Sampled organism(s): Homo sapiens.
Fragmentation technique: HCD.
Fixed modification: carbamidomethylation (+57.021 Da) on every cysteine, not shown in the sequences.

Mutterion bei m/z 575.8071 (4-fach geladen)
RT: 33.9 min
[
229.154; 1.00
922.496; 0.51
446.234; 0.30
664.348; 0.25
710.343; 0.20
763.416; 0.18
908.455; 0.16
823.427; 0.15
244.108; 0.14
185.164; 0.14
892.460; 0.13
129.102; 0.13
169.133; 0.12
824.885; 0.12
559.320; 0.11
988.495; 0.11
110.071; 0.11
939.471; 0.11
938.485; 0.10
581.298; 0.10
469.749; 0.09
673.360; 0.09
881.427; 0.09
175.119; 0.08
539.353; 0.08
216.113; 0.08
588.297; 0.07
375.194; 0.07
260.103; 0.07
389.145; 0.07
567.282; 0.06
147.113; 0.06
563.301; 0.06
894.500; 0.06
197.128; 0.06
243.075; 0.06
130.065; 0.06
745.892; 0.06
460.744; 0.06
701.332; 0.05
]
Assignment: KPVTLLTEQDHVEHNLAAER
How sure: probable, 90%
Calculated mass: 2299.1921 Da
Mass error: +3.1 ppm
Share of listed intensity explained: 26%
Cleavages seen: 10 of 19
From protein: Acetyl-coenzyme A thioesterase (ACOT12, Q8WYK0)
Position in protein: 124-143
Precursor neutral mass: 2299.199 Da
Residues the ladder does not order: K1-V3, T4-L5, T7-D10, H11-E13, A18-E19
Assignments:
[
229.154; 1.00 = ?
922.496; 0.51 = ?
446.234; 0.30 = y4
664.348; 0.25 = ?
710.343; 0.20 = ?
763.416; 0.18 = ?
908.455; 0.16 = ?
823.427; 0.15 = ?
244.108; 0.14 = ?
185.164; 0.14 = ?
892.460; 0.13 = ?
129.102; 0.13 = ?
169.133; 0.12 = ?
824.885; 0.12 = y14^2
559.320; 0.11 = y5
988.495; 0.11 = y17^2
110.071; 0.11 = imm(H)
939.471; 0.11 = ?
938.485; 0.10 = ?
581.298; 0.10 = b15^3
469.749; 0.09 = ?
673.360; 0.09 = y6
881.427; 0.09 = y15^2
175.119; 0.08 = y1
539.353; 0.08 = b5
216.113; 0.08 = ?
588.297; 0.07 = y10^2
375.194; 0.07 = y3
260.103; 0.07 = ?
389.145; 0.07 = ?
567.282; 0.06 = ?
147.113; 0.06 = ?
563.301; 0.06 = ?
894.500; 0.06 = ?
197.128; 0.06 = ?
243.075; 0.06 = ?
130.065; 0.06 = ?
745.892; 0.06 = b13^2
460.744; 0.06 = ?
701.332; 0.05 = y12-17^2
]